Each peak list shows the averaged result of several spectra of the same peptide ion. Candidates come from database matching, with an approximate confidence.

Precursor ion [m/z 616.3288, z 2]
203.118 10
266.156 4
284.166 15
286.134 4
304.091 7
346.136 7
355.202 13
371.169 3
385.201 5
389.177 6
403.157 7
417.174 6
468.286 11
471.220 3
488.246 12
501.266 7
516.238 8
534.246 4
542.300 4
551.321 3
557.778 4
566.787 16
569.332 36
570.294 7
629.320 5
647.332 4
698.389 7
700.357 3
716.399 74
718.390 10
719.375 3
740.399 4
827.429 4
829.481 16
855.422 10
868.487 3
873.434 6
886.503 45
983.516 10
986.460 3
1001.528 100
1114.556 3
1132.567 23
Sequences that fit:
1. VMDGLFTLAHK [0.99]
Modified residues: none
Formula: C56H90N14O15S
Bond coverage: 9 of 10
Annotation:
203.118,a2
266.156,y2-18
284.166,y2
286.134,int DGL
304.091,int MDG
346.136,b3
355.202,y3
403.157,b4
417.174,int MDGL
468.286,y4
488.246,a5
501.266,y9(2+)
516.238,b5
551.321,y5-18
557.778,y10-18(2+)
566.787,y10(2+)
569.332,y5
698.389,y6-18
716.399,y6
829.481,y7
868.487,y8-18
886.503,y8
983.516,y9-18
1001.528,y9
1114.556,y10-18
1132.567,y10

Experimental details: Sample organism: Zea mays. Fragmented by CID.